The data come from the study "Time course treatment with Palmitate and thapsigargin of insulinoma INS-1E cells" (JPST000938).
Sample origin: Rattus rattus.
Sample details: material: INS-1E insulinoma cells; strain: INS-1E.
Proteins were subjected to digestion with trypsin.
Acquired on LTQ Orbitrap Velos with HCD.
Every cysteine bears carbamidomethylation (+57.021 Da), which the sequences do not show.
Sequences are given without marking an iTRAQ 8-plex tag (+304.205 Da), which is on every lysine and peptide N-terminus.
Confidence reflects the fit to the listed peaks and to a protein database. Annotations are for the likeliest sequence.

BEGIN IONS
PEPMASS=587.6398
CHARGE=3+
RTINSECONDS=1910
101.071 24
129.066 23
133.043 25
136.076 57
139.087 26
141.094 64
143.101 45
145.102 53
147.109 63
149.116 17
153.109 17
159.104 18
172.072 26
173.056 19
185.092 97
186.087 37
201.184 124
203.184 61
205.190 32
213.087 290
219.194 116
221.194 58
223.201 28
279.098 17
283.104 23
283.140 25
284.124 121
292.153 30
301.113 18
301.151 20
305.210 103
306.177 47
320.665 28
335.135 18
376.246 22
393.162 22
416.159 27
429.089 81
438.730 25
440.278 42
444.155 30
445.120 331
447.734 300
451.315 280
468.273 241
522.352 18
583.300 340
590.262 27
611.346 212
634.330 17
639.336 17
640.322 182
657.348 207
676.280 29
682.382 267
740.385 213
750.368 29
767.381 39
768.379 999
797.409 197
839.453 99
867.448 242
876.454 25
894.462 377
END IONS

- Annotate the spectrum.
  imm(Q) = 101.071, imm(C(cam)) = 133.043, imm(Y) = 136.076, int. DG = 173.056, int. PD-CO = 185.092, int. GQ = 186.087, int. PD = 213.087, int. PDA = 284.124, int. DGQ = 301.113, whole tag = 305.210, y2^2+ = 306.177, y5-H2O^2+ = 438.730, a1 = 440.278, int. PDAC = 444.155, y5^2+ = 447.734, y1 = 451.315, b1 = 468.273, b2 = 583.300, y2 = 611.346, b3 = 640.322, y3 = 682.382, a4 = 740.385, b4-H2O = 750.368, b4 = 768.379, y4 = 797.409, a5 = 839.453, b5 = 867.448, y5-H2O = 876.454, y5 = 894.462

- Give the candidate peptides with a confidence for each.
  YDGQVPDACK, probability 0.99

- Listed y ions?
  y1, y2, y3, y4 and y5.

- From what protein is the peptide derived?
  Voltage-gated potassium channel subunit beta-3 (Kcnab3, Q63494, Rattus norvegicus), residues 296 to 305.

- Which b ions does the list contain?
  b1, b2, b3, b4 and b5.

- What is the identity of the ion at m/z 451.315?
  m/z 451.315: y1, the last residue (K), charge 1+.